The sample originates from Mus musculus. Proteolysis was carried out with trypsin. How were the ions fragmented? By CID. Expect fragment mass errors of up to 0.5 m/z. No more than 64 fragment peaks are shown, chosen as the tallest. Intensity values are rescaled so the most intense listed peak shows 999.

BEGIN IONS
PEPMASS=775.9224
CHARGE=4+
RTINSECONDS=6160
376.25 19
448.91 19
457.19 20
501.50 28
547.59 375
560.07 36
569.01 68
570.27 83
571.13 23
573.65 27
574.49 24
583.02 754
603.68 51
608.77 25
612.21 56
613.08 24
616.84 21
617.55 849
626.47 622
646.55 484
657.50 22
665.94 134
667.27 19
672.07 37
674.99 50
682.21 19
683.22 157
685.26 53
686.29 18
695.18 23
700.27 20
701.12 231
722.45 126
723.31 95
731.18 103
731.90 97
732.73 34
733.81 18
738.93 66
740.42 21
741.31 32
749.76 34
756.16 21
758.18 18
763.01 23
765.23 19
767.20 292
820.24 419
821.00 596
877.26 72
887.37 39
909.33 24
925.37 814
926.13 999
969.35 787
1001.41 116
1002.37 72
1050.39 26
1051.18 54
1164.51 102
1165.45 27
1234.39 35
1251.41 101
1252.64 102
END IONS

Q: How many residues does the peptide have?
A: The peptide is 21 residues long.

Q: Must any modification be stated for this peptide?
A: Yes, it has a TMT 6/10/11-plex tag on the N-terminus, a TMT 6/10/11-plex tag on K20 and a TMT 6/10/11-plex tag on K21.

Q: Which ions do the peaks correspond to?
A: y1 +K[TMT6plex] (376.25); y10 2+ (820.24); y10 3+ (547.59); y11 2+ +I (877.26); y12 2+ +P (925.37); y12 3+ (617.55); y13 2+ +S (969.35); y13 3+ (646.55); y14 3+ +Y (701.12); b2 +[TMT6plex]-NI (457.19); b3 +L (570.27); b4 +D (685.26); b6 +SD (887.37); b7 +N (1001.41); b8 +Y (1164.51); b9 +S (1251.41); b9 2+ (626.47); b10 2+ +P (674.99); b11 2+ +I (731.18); b10-H2O 2+ (665.94); b11-H2O 2+ or y8 2+ (722.45); b3 M+1 (571.13); b4 M+1 (686.29); b7 M+1 (1002.37); b8 M+1 (1165.45)

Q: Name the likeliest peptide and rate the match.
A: [TMT6plex]-NILDSDNYSPIPVTSEETYK[TMT6plex]K[TMT6plex]
Probability correct: 0.99

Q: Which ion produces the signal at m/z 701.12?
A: The signal at m/z 701.12 corresponds to y14 3+, namely the last 14 residues (YSPIPVTSEETYKK), charge 3+.

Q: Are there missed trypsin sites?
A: The enzyme failed to cut after K20, giving a count of 1.

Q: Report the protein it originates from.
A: Exocyst complex component 6B (Exoc6b, A6H5Z3), residues 446 to 466.

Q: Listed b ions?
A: b2, b3, b4, b6, b7, b8, b9, b10 and b11.